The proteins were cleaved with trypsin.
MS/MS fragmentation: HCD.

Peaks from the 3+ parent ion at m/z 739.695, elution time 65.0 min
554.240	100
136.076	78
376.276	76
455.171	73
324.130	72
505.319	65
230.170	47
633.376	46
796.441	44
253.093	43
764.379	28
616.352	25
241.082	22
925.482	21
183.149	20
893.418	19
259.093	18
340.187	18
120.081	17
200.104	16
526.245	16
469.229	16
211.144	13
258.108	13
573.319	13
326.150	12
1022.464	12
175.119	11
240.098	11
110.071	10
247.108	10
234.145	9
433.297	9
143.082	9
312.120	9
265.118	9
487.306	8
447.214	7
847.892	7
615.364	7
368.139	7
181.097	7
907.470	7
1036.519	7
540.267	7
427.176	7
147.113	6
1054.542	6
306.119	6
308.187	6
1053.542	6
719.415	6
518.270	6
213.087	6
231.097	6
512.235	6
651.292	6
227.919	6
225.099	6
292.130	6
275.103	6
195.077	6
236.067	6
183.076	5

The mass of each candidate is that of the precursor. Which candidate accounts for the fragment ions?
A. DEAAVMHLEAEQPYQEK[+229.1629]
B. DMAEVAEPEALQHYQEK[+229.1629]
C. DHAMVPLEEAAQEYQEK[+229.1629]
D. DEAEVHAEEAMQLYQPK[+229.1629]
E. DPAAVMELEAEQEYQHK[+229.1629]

C - DHAMVPLEEAAQEYQEK[+229.1629].

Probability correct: 99%
Annotated peaks: 110.071 is immonium H, 136.076 is immonium Y, 143.082 is int AA, 183.149 is int PL-CO, 200.104 is int AQ, 211.144 is int PL, 225.099 is a2, 230.170 is tag ion, 231.097 is int EE-CO, 240.098 is int QE-H2O, 241.082 is int EE-H2O, 253.093 is b2, 258.108 is int QE, 259.093 is int EE, 292.130 is int YQ, 306.119 is b3-H2O, 308.187 is y3-H2O^2, 324.130 is b3, 326.150 is b6^2, 340.187 is int PLE, 376.276 is y1, 427.176 is a4, 447.214 is b8^2, 455.171 is b4, 469.229 is int PLEE, 487.306 is y2-H2O, 505.319 is y2, 518.270 is y6-H2O^2, 526.245 is a5, 540.267 is int PLEEA, 554.240 is b5, 615.364 is y3-H2O, 616.352 is y3-NH3, 633.376 is y3, 651.292 is b6, 764.379 is b7, 796.441 is y4, 893.418 is b8, 907.470 is y5-H2O, 925.482 is y5, 1022.464 is b9, 1036.519 is y6-NH3, 1053.542 is y6, 1054.542 is y6 13C